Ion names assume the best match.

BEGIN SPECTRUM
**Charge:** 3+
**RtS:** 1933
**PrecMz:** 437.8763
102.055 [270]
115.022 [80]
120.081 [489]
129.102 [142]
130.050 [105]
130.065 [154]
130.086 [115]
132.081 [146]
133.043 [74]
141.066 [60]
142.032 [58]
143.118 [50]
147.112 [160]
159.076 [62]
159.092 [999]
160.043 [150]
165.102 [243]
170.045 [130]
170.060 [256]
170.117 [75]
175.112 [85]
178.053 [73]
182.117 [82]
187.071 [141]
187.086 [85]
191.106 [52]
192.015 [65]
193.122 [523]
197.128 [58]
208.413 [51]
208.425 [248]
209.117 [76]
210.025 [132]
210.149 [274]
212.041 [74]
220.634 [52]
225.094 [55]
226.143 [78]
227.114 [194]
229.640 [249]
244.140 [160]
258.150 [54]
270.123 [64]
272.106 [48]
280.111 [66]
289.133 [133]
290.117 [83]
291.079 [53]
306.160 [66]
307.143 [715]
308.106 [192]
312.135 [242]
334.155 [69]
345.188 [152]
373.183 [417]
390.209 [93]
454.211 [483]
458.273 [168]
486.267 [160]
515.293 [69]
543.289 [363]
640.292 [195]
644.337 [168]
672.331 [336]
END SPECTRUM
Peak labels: y_1 (147.112); y_2 (307.143); y_3 (454.211); y_4 (640.292); b_2 (244.140); b_3 (373.183); b_4 (486.267); b_5 (543.289); b_6 (672.331); y_1-H2O (129.102); y_1-NH3 (130.086); y_2-H2O (289.133); y_2-NH3 (290.117); y_4-NH3(2+) (312.135); b_2-NH3 (227.114); a_3 (345.188); a_4 (458.273); a_5 (515.293); a_6 (644.337); int(GE-CO) (159.076); int(GE) (187.071); int(FC[+57.0215]-CO) (280.111); int(WF-CO) (306.160); int(FC[+57.0215]) (308.106); int(WF) (334.155); Imm-E (102.055); Imm-F (120.081); Imm-C(cam) (133.043); Imm-W (159.092)
What it could be:
* SREIGEWFC[+57.0215]K [0.99]
Mods: carbamidomethylation on C9; Chemical formula: C58H86N16O17S; Share of listed intensity explained: 63%; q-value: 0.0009; Precursor neutral mass: 1310.607 Da

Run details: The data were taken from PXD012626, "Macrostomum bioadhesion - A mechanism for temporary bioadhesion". organism=Macrostomum lignano. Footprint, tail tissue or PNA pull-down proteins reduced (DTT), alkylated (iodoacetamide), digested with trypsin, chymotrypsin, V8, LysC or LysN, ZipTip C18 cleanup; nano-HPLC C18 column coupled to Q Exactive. Digestion was done with trypsin. Tandem mass spectra were obtained on Q Exactive by means of HCD fragmentation.